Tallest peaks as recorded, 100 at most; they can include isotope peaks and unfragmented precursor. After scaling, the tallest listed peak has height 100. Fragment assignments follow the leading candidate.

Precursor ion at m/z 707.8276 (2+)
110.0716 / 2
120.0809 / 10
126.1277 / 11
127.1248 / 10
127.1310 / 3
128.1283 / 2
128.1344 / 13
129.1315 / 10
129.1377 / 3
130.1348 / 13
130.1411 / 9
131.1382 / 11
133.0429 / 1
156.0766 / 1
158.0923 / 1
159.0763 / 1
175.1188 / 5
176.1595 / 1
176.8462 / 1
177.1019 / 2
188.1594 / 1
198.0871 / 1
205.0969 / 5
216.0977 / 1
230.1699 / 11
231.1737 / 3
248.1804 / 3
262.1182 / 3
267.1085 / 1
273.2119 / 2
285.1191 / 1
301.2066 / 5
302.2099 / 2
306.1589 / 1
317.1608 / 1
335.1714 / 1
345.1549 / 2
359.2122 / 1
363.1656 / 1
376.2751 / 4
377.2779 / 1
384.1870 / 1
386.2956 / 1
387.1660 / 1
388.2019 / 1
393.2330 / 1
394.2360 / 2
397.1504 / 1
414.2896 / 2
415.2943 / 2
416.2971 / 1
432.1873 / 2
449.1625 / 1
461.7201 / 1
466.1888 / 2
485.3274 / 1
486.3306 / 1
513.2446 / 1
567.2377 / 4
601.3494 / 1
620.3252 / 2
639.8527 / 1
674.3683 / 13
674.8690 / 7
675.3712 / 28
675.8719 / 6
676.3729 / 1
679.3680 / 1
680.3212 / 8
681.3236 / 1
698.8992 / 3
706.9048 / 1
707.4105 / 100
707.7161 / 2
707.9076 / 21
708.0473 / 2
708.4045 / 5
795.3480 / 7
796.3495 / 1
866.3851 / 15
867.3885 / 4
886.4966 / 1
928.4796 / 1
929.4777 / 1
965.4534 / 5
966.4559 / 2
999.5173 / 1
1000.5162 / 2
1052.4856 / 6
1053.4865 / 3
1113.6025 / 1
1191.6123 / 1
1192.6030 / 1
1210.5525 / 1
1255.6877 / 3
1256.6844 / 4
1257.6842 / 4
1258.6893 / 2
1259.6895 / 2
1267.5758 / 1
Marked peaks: 120.0809: immonium F; 126.1277: tag reporter; 127.1248: tag reporter; 127.1310: tag reporter; 128.1283: tag reporter; 128.1344: tag reporter; 129.1315: tag reporter; 129.1377: tag reporter; 130.1348: tag reporter; 130.1411: tag reporter; 131.1382: tag reporter; 133.0429: immonium C(cam); 158.0923: y1-NH3; 175.1188: y1; 177.1019: a2; 198.0871: int(GGT-H2O); 205.0969: b2; 216.0977: int(GGT); 262.1182: b3; 306.1589: y2; 335.1714: a4; 345.1549: b4-H2O; 363.1656: b4; 432.1873: b5-H2O; 449.1625: y3-NH3; 466.1888: y3; 567.2377: y4; 680.3212: y5; 681.3236: y5 M+1; 795.3480: y6; 796.3495: y6 M+1; 866.3851: y7; 867.3885: y7 M+1; 965.4534: y8; 966.4559: y8 M+1; 1052.4856: y9; 1053.4865: y9 M+1; 1210.5525: y11; 1267.5758: y12
Rank 1: FGGTSVADLTC(+57.02)MR
Reliability: high, 99%
Other possibilities: none
Monoisotopic mass: 1413.6381 Da
Intensity explained: 39%
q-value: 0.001
Measured neutral mass: 1413.641 Da

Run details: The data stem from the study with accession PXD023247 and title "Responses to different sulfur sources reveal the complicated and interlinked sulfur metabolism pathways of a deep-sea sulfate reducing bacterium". organism=Oceanidesulfovibrio marinus. Sample conditions: run type: fraction series; strain: CS1; material: cells. Cleavage enzyme: trypsin. The spectra come from Q Exactive Plus, and fragmentation was by HCD.